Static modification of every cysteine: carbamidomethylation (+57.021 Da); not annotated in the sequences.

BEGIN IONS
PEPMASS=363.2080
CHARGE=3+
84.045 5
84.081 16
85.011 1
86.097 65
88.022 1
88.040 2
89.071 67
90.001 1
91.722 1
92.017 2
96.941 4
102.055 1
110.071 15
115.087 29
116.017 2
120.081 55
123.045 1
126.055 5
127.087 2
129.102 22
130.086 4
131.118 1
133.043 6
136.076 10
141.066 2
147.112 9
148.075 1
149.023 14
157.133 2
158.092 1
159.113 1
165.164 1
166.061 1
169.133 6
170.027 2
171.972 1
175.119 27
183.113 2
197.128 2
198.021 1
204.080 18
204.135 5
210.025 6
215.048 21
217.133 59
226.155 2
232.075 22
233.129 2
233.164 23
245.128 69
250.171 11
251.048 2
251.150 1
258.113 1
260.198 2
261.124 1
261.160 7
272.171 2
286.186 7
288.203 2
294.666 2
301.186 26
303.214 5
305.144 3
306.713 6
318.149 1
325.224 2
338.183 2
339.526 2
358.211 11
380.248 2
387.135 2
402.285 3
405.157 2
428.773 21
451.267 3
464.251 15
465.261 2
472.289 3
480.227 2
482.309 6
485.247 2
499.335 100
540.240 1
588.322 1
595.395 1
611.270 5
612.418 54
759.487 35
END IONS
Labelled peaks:
mz,ion
175.119,y(1)+ +R
303.214,y(2)+ +K
402.285,y(3)+ +V
499.335,y(4)+ +P
250.171,y(4)++
612.418,y(5)+ +L
306.713,y(5)++
759.487,y(6)+ +F
380.248,y(6)++
428.773,y(7)++ +P
339.526,y(8)+++ +C
232.075,b(2)+ +AC
158.092,y(1)-NH3+
286.186,y(2)-NH3+
482.309,y(4)-NH3+
595.395,y(5)-NH3+
204.080,a(2)+
169.133,int(PV-CO)
197.128,int(PV)
217.133,int(PF-CO)
233.164,int(FL-CO)
245.128,int(PF)
261.160,int(FL)
325.224,int(PVK)
358.211,int(PFL)
405.157,int(CPF)
84.081,immonium K-NH3
86.097,immonium L/I
120.081,immonium F
133.043,immonium C(cam)
Plausible peptides:
1. ACPFLPVKR (99%)
Molecular formula: C50H82N14O11S; Monoisotopic mass: 1086.6008 Da; Precursor error: +1.2 ppm; Matched intensity: 66%; Bonds covered: 8 of 8; Protein's organism: Homo sapiens; Measured neutral mass: 1086.602 Da; Residues the ladder does not order: none

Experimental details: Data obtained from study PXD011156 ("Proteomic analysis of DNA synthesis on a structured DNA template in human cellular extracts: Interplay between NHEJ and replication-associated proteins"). Organism of origin: Homo sapiens. Which instrument? Q Exactive.